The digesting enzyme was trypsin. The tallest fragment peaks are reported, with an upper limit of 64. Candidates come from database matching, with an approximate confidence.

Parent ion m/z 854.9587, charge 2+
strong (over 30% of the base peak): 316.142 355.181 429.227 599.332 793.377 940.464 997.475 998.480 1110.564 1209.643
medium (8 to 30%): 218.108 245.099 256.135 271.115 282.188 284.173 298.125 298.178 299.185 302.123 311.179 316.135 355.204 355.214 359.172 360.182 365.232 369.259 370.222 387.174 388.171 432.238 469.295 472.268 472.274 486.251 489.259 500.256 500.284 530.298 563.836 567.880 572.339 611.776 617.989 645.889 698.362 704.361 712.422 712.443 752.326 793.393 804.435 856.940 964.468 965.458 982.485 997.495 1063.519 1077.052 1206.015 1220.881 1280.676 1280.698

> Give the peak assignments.
mz,ion
355.20,y(3)
793.39,y(6)
940.46,y(7)
997.50,y(8)
1110.56,y(9)
1209.64,y(10)
1280.68,y(11)
500.28,b(5)
712.44,b(7)

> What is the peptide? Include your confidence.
{"LAMIAVLGFYFQHAK": "99%"}

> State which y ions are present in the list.
y3, y6, y7, y8, y9, y10 and y11.

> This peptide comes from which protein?
Chloroplast light-harvesting complex I protein (Lhca9, A8HPE0), residues 116 to 130.

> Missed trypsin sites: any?
None were missed.